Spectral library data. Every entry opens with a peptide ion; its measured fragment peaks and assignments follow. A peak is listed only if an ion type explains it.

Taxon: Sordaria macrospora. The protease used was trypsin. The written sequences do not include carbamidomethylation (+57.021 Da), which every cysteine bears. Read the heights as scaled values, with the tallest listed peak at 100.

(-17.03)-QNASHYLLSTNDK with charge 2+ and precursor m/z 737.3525
* 684.2727(100) "b6"
* 129.1021(100) "y1-H2O"
* 953.4917(95) "y8"
* 797.3490(94) "b7"
* 110.0714(94) "imm(H)"
* 564.2645(88) "y5"
* 147.1125(70) "y1"
* 790.4219(68) "y7"
* 521.2085(63) "b5"
* 910.4351(61) "b8"
* 130.0864(53) "y1-NH3"
* 493.2158(50) "a5"
* 677.3459(40) "y6"
* 136.0754(32) "imm(Y)"
* 656.2805(32) "a6"
* 201.1230(30) "internal LS"
* 503.1984(28) "b5-H2O"
* 477.2244(24) "y4"
* 1327.5919(17) "b12"
* 262.1412(16) "y2"
* 979.4688(15) "b9-H2O"
* 183.1122(15) "internal LS-H2O"
* 159.0776(13) "internal AS"
* 359.1578(10) "y3-NH3"
Confidence: 99%

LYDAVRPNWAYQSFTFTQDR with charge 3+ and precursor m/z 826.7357
* 1001.4683(100) "y8"
* 1186.5917(66) "b10"
* 767.3683(59) "y6"
* 914.4368(54) "y7"
* 249.1592(40) "a2"
* 666.3204(36) "y5"
* 1129.5334(34) "y9"
* 1349.6602(29) "b11"
* 1292.5919(26) "y10"
* 519.2504(22) "y4"
* 1115.5599(20) "b9"
* 2183.9985(19) "y18-H2O"
* 718.3896(16) "b6"
* 1158.6107(16) "a10"
* 1101.5259(11) "y18++"
* 1112.4934(9) "y9-NH3"
* 277.1534(9) "b2"
* 292.1282(9) "internal YQ"
* 392.1819(9) "b3"
* 983.4501(9) "y8-H2O"
* 929.4845(8) "b8"
* 207.1122(7) "internal AY-CO"
* 418.2033(6) "y3"
* 1035.5073(5) "y17-NH3++"
* 216.0978(4) "internal QS"
* 235.1064(4) "internal AY"
* 1111.5093(4) "y9-H2O"
Confidence: 99%

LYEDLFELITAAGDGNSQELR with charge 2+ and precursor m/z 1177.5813
* 1218.5669(100) "y12"
* 1046.4873(66) "y10"
* 1331.6643(56) "y13"
* 975.4500(55) "y9"
* 1117.5234(50) "y11"
* 803.3998(40) "y7"
* 1444.7424(32) "y14"
* 1573.7821(22) "y15"
* 1720.8560(18) "y16"
* 910.4200(16) "b7"
* 1023.5061(16) "b8"
* 521.2244(11) "b4"
* 408.1397(9) "internal YED"
* 634.3043(9) "b5"
* 918.4260(9) "y8"
* 390.2000(8) "internal LFE"
* 277.1556(8) "b2"
* 288.2033(7) "y2"
* 249.1602(6) "a2"
* 175.1194(5) "y1"
* 781.3741(5) "b6"
* 1005.4996(4) "b8-H2O"
* 505.2313(4) "internal EDLF"
* 503.2842(4) "internal LFEL"
* 1200.5532(3) "y12-H2O"
* 892.4080(3) "b7-H2O"
* 1136.5901(3) "b9"
* 632.3411(3) "y5"
* 261.1618(2) "internal LF"
* 606.3138(2) "a5"
* 358.1616(2) "internal EDL"
* 417.2464(2) "y3"
* 729.3569(2) "y6-NH3"
* 493.2293(2) "a4"
* 1313.6467(2) "y13-H2O"
* 1028.4657(2) "y10-H2O"
* 406.2003(2) "b3"
* 958.4293(2) "y9-NH3"
Confidence: 99%

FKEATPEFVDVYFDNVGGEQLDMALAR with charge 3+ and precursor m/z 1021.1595
* 1160.5747(100) "y11"
* 1103.5597(24) "y10"
* 917.4895(16) "y8"
* 561.3182(15) "y5"
* 676.3460(15) "y6"
* 789.4261(13) "y7"
* 1488.7207(12) "y14"
* 1259.6360(9) "y12"
* 588.2678(9) "internal PEFVD"
* 1263.6217(9) "b11"
* 577.2966(8) "b5"
* 1046.5312(8) "y9"
* 1373.6848(7) "y13"
* 1164.5557(6) "b10"
* 374.1725(6) "internal PEF"
* 227.1024(5) "internal PE"
* 1635.7668(5) "y15"
* 430.2842(5) "y4"
* 246.1562(5) "y2"
* 1143.5398(5) "y11-NH3"
* 1426.6766(4) "b12"
* 559.2883(4) "b5-H2O"
* 1049.5336(4) "b9"
* 359.2403(3) "y3"
* 950.4520(3) "b8"
* 473.2404(3) "internal PEFV"
* 687.3419(3) "y13++"
* 426.1631(3) "internal YFD"
* 803.3831(3) "b7"
* 377.1452(2) "internal FDN"
* 283.1439(2) "internal YF-CO"
* 276.1698(2) "b2"
* 311.1371(2) "internal YF"
* 1028.5061(2) "y9-H2O"
* 230.0768(2) "internal DN"
* 1245.5953(2) "b11-H2O"
* 1142.5642(2) "y11-H2O"
* 362.1709(2) "internal FVD"
* 357.1763(2) "internal QLD"
* 540.2073(1) "internal YFDN"
* 1031.5198(1) "b9-H2O"
* 900.4454(1) "y8-NH3"
* 215.1029(1) "internal VD"
* 476.2458(1) "b4"
Confidence: 99%

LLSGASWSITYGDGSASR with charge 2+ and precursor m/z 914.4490
* 1113.5138(100) "y11"
* 477.2402(61) "y5"
* 649.2913(48) "y7"
* 1386.6254(45) "y13"
* 1026.4840(43) "y10"
* 812.3542(41) "y8"
* 1299.5940(38) "y12"
* 199.1802(34) "a2"
* 329.1813(20) "internal LSGA"
* 227.1753(18) "b2"
* 216.0975(11) "internal SGA"
* 511.2893(9) "b6-H2O"
* 414.2712(8) "a5"
* 592.2670(8) "y6"
* 697.3635(6) "b7-H2O"
* 303.1291(6) "internal SGAS"
* 175.1188(6) "y1"
* 529.2966(6) "b6"
* 784.3974(6) "b8-H2O"
* 442.2659(6) "b5"
* 314.2071(5) "b3"
* 1584.6882(4) "y16-NH3"
* 1514.6830(4) "y15"
* 333.1880(4) "y3"
* 1096.5042(4) "y11-H2O isotope"
* 1095.5011(4) "y11-H2O"
* 262.1517(4) "y2"
* 258.1448(4) "internal LSG"
* 296.1962(4) "b3-H2O"
* 201.1241(3) "internal LS"
* 424.2570(2) "b5-H2O"
* 240.1341(2) "internal LSG-H2O"
* 420.2187(2) "y4"
* 1497.6501(2) "y15-NH3"
Confidence: 99%